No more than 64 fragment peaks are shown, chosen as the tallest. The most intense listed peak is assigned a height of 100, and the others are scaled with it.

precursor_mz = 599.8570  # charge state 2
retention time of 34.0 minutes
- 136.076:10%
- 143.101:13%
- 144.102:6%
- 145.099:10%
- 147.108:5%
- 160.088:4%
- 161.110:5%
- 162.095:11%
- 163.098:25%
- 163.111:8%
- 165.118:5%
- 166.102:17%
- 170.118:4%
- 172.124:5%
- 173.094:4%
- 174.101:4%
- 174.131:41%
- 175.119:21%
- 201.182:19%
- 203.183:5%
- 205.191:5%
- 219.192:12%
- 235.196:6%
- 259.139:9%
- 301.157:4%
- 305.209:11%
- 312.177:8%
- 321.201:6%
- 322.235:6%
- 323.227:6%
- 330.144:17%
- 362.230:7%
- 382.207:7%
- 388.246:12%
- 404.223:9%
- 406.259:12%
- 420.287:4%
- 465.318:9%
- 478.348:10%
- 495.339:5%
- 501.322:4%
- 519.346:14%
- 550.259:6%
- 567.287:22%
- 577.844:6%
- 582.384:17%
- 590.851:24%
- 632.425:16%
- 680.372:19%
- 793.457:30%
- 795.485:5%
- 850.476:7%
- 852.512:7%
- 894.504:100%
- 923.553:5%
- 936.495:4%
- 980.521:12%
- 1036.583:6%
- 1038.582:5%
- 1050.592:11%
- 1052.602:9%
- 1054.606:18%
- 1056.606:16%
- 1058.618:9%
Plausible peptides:
  (itraq8)-TLIYGATR - almost certain, 99%
Precursor mass error: -2.5 ppm
Bond coverage: 7 of 7
Observed mass: 1197.699 Da
Order not fixed by the main ion series: none
Peak assignments: {"136.076": "immonium Y", "175.119": "y1+", "259.139": "y2-NH3+", "404.223": "y4+", "406.259": "b1+", "519.346": "b2+", "550.259": "y5-NH3+", "567.287": "y5+", "590.851": "precursor-H2O++", "632.425": "b3+", "680.372": "y6+", "793.457": "y7+", "795.485": "b4+", "852.512": "b5+", "923.553": "b6+"}

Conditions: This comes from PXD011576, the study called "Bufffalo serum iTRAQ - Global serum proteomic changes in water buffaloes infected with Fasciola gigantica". Sample origin: Bos taurus. Recorded for this sample: material: serum; extract: abundant protein depletion (ProteoMiner), tryptic peptides. Digestion protease: trypsin. Instrument and fragmentation method: LTQ Orbitrap, HCD.